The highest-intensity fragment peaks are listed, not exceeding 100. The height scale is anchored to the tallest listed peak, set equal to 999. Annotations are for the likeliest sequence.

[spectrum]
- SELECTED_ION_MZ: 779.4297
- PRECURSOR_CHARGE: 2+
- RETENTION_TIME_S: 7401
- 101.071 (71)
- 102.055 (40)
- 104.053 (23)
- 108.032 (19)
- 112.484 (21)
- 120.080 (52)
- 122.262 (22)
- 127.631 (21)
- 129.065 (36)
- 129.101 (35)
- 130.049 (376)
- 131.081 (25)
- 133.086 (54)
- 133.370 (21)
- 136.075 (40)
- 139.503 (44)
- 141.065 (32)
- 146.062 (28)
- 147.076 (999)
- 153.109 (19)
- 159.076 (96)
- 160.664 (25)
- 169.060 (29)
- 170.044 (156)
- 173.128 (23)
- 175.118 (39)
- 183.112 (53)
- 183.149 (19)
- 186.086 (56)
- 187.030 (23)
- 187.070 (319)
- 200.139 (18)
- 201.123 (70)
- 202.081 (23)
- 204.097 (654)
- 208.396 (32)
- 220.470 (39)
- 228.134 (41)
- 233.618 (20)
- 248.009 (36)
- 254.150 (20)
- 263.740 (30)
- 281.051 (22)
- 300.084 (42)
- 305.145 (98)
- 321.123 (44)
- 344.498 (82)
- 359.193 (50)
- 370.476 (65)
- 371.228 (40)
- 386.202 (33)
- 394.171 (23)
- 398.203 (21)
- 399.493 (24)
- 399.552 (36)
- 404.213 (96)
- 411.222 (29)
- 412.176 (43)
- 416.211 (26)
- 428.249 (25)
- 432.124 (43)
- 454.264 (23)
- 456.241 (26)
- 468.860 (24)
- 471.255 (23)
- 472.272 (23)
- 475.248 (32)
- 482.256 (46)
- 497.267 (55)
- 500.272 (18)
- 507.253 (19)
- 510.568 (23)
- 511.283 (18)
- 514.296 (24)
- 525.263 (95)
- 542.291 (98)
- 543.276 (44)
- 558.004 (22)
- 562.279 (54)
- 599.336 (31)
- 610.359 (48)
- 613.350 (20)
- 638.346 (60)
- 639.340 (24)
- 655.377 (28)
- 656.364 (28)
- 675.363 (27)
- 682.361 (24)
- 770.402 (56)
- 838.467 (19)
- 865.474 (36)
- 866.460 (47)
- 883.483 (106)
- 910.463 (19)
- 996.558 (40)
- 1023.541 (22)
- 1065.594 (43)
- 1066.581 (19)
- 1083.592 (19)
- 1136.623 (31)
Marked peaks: 147.076 = y1 +Q | 204.097 = y2 +G | 305.145 = y3 +T | 404.213 = y4 +V | 475.248 = y5 +A | 562.279 = y6 +S | 675.363 = y7 +L | 129.065 = b2 +AG | 228.134 = b3 +V | 542.291 = b6 +SNL | 655.377 = b7 +L | 770.402 = b8 +D | 883.483 = b9 +I | 996.558 = b10 +L | 1083.592 = b11 +S | 130.049 = y1-NH3 | 186.086 = y2-H2O | 187.070 = y2-NH3 | 386.202 = y4-H2O | 412.176 = b5-NH3 | 525.263 = b6-NH3 | 638.346 = b7-NH3 | 865.474 = b9-H2O | 866.460 = b9-NH3 | 1065.594 = b11-H2O | 1066.581 = b11-NH3 | 1136.623 = b12-H2O | 101.071 = a2 | 200.139 = a3 | 514.296 = a6 | 131.081 = int SA-CO | 141.065 = int SA-H2O | 159.076 = int SA | 173.128 = int LS-CO | 183.112 = int LS-H2O | 201.123 = int LS | 202.081 = int SN | 359.193 = int SAVT | 371.228 = int LSAV | 428.249 = int SNLL | 456.241 = int NLLD
Assignment: AGVSNLLDILSAVTGQ
P(correct): 0.98
Modified residues: none
Intensity explained: 68%
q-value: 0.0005
Protein match: Tryptophan--tRNA ligase (trpS, P67589)
Precursor neutral mass: 1556.845 Da
Termini: one end was not made by the enzyme

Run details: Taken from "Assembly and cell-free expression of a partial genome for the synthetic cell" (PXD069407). Sample details: material: cell-free expression reaction (PURE system); time: 16 h at 37 °C; extract: tryptic digest. Peptides were generated by digestion with trypsin. Instrument | Q Exactive.